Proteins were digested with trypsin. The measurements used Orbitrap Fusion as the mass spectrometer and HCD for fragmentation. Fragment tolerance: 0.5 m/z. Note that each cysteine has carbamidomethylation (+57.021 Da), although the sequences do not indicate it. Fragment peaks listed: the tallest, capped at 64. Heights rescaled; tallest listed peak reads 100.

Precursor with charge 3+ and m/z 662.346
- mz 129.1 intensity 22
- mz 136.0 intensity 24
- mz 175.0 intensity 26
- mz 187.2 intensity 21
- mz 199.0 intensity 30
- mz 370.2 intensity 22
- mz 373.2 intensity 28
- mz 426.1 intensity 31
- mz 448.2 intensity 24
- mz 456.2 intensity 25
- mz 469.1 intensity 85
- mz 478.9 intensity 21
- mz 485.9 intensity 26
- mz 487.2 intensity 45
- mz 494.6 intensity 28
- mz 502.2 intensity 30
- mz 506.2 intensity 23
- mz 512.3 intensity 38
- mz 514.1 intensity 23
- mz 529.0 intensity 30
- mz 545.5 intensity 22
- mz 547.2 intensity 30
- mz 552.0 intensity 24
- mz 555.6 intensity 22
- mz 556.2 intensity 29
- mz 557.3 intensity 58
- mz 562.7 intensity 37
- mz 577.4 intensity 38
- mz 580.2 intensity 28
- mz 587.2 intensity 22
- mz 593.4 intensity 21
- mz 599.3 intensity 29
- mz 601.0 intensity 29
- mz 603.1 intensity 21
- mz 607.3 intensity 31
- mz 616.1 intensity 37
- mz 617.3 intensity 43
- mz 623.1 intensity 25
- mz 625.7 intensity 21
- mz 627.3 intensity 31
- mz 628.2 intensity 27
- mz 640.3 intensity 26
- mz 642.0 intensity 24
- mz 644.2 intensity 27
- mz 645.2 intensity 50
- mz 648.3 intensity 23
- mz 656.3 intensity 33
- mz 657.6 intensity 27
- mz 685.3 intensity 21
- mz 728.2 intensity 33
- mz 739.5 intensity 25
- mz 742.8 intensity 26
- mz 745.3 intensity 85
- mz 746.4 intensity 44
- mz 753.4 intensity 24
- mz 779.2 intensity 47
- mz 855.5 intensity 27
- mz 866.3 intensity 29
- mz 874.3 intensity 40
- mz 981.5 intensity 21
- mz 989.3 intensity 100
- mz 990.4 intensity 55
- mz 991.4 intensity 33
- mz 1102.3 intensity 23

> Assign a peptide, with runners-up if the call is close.
SGVEALVNLLDEGADDVLR 99%

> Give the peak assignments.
{"y(1)": 175.0, "y(4)": 502.2, "y(5)": 617.3, "y(7)": 745.3, "y(8)": 874.3, "y(9)": 989.3, "y(10)": 1102.3, "y(10)^2": 552.0, "b(6)": 557.3, "b(11)^2": 556.2, "b(14)^2": 685.3, "y(3)-17": 370.2, "b(5)-18": 426.1, "b(8)-17": 753.4, "b(11)-18^2": 547.2, "b(13)-18^2": 640.3, "y(7)^2 or b(4)": 373.2, "y(5)-18 or y(11)-18^2": 599.3, "y(7) M+1": 746.4, "y(9) M+1": 990.4}